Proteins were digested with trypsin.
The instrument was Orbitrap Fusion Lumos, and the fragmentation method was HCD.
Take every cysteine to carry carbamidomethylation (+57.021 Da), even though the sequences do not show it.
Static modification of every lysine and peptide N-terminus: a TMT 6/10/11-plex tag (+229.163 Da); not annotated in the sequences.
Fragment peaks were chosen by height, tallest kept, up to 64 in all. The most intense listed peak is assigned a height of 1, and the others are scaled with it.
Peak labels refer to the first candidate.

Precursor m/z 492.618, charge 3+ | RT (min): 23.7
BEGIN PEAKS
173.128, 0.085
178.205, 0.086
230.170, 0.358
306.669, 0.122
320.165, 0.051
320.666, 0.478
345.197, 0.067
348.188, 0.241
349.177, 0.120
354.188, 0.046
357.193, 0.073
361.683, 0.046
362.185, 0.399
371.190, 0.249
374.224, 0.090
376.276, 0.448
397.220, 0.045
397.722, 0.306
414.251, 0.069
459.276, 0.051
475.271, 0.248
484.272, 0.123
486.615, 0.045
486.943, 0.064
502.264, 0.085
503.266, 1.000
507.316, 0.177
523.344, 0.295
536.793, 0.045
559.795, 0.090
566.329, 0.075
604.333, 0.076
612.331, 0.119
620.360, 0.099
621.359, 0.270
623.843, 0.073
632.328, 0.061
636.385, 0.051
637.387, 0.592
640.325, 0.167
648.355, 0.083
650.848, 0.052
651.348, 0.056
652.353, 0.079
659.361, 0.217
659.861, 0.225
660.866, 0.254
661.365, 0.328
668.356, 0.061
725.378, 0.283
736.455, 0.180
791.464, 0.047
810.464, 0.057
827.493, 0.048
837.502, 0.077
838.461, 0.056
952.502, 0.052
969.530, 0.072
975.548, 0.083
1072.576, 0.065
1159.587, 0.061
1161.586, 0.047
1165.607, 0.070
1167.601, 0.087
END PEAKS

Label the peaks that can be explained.
376.28 (y1); 507.32 (y2); 621.36 (y3); 791.46 (y5); 975.55 (y7); 566.33 (y8(2+)); 345.20 (b1); 969.53 (b7); 604.33 (y3-17); 484.27 (b2-17); 668.36 (b4-17); 725.38 (b5-17); 838.46 (b6-17); 952.50 (b7-17); 486.62 (p-18(3+)); 486.94 (p-17(3+)); 230.17 (tag ion)

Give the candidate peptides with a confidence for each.
DRPSGINMK
Confidence: 99%
Likely also present: GSEHTVNFK, 3+, precursor 492.95. Ions: 374.22 (b2); 503.27 (b3); 523.34 (y2); 637.39 (y3); 640.33 (b4); 736.46 (y4); 837.50 (y5)